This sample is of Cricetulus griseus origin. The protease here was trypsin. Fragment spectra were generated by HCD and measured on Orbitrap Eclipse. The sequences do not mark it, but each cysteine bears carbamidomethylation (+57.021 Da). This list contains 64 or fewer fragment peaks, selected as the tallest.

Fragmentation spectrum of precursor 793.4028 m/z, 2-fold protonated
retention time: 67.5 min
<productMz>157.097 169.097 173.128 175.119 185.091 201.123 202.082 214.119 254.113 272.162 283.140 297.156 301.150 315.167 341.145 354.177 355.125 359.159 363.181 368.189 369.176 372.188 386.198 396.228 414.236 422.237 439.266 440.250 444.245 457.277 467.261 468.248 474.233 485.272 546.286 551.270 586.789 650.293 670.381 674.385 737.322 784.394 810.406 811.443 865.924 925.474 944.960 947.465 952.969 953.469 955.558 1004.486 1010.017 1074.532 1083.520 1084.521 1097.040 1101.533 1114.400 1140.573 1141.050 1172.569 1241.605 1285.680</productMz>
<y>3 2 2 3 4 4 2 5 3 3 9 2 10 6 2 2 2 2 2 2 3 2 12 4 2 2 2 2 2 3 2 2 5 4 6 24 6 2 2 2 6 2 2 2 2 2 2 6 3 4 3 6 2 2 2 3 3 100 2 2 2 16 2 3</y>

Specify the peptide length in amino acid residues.
16 amino acid residues.

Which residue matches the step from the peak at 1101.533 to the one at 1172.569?
The residue matching the gap of 71.036 is alanine (A), residue mass 71.037.

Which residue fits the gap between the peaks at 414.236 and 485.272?
That is a gap of 71.036, so it matches alanine (A) (residue mass 71.037).

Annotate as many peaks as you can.
175.119 y1 +R; 363.181 y3 +GM; 650.293 y6 +GTE; 737.322 y7 +S; 947.465 y9 +PI; 474.233 y9 2+; 1004.486 y10 +G; 1101.533 y11 +P; 551.270 y11 2+; 1172.569 y12 +A; 586.789 y12 2+; 214.119 b2 +VN; 301.150 b3 +S; 414.236 b4 +L; 485.272 b5 +A; 1083.520 y11-H2O; 1084.521 y11-NH3; 283.140 b3-H2O; 396.228 b4-H2O; 467.261 b5-H2O; 468.248 b5-NH3; 457.277 a5; 784.394 precursor-H2O 2+; 169.097 AP internal; 173.128 SL-CO internal; 201.123 SL internal; 202.082 NS internal; 272.162 SLA internal; 297.156 NSL-H2O internal; 315.167 NSL internal

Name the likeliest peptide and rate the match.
{"VNSLAPGPISGTEGMR": "secure"}

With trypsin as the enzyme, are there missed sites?
No missed cleavages.

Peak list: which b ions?
b2, b3, b4 and b5.

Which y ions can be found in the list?
y1, y3, y6, y7, y9, y10, y11 and y12.

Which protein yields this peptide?
Rab11 family-interacting protein 3 (I79_007878, G3HBS9), residues 180 to 195; the same sequence is also encoded elsewhere (other genes: 2).